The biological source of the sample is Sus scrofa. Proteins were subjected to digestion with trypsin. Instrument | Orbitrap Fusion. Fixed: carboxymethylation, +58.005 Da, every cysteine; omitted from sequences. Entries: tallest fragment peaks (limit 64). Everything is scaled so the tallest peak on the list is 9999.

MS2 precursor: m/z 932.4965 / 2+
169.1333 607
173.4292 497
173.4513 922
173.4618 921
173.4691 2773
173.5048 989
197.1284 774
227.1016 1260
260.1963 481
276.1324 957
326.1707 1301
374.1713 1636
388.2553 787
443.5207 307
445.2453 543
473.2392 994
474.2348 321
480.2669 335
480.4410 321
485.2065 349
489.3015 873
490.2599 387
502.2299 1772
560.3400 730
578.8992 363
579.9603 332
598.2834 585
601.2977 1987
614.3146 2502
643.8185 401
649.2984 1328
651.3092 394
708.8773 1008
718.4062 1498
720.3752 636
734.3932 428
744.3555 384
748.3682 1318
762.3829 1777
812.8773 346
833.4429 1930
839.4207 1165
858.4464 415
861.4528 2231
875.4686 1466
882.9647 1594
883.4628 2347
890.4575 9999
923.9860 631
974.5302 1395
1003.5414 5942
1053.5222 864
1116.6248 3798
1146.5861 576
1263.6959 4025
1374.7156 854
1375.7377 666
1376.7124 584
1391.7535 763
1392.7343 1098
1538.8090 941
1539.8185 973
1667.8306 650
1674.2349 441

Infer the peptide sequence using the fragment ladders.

The 2+ precursor ion, m/z 932.4965, has neutral mass 1862.978 Da.

y series, C-terminal end first, starting from the mass of water plus a proton (19.018):
y2 260.1963: +241.1785 = perhaps K + L/I (order unknown)
y3 388.2553: +128.0590 = Q
y4 489.3015: +101.0462 = T
y5 560.3400: +71.0385 = A
y7 718.4062: +158.0662 = perhaps A + S, or G + T (order unknown)
y8 833.4429: +115.0367 = D
y9 890.4575: +57.0146 = G
y10 1003.5414: +113.0839 = L/I
y11 1116.6248: +113.0834 = L/I
y12 1263.6959: +147.0711 = F
y13 1391.7535: +128.0576 = Q
y14 1538.8090: +147.0555 = F
Last y ion to whole peptide (MH+): 325.18 = a gap (residues unknown)

From the N-terminus, the b series, with one proton (1.007) as its origin:
b2 197.1284: +196.1211 = perhaps P + V (order unknown)
b3 326.1707: +129.0423 = E
b4 473.2392: +147.0685 = F
b5 601.2977: +128.0585 = Q
b6 748.3682: +147.0705 = F
b7 861.4528: +113.0846 = L/I
b8 974.5302: +113.0774 = L/I
b10 1146.5861: +172.0559 = perhaps D + G (order unknown)

These steps get as far as <196.1211>EFQFLLGD<158.0662>ATQ<241.1785>, leaving the gaps open. Each L may be isoleucine.

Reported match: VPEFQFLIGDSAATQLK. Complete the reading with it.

VP weighs 196.121, for the gap of 196.1211.
SA weighs 158.069, for the gap of 158.0662.
LK weighs 241.179, for the gap of 241.1785.
Its calculated mass is 1862.978 Da, and the precursor gives 1862.978.

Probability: 0.99
Ions assigned:
| m/z | ion |
|---|---|
| 260.20 | y2+ |
| 388.26 | y3+ |
| 489.30 | y4+ |
| 560.34 | y5+ |
| 718.41 | y7+ |
| 833.44 | y8+ |
| 890.46 | y9+ |
| 1003.54 | y10+ |
| 1116.62 | y11+ |
| 1263.70 | y12+ |
| 1391.75 | y13+ |
| 1538.81 | y14+ |
| 882.96 | y16++ |
| 197.13 | b2+ |
| 326.17 | b3+ |
| 473.24 | b4+ |
| 601.30 | b5+ |
| 748.37 | b6+ |
| 861.45 | b7+ |
| 974.53 | b8+ |
| 1146.59 | b10+ |
| 1374.72 | y13-NH3+ |
| 169.13 | a2+ |
| 445.25 | a4+ |
| 720.38 | a6+ |
| 923.99 | precursor-NH3++ |
| 227.10 | int PE |
| 276.13 | int FQ |
| 374.17 | int PEF |
| 502.23 | int PEFQ |
| 649.30 | int PEFQF |
| 762.38 | int PEFQFL |
| 883.46 | y16++ iso1 |
| 1539.82 | y14+ iso1 |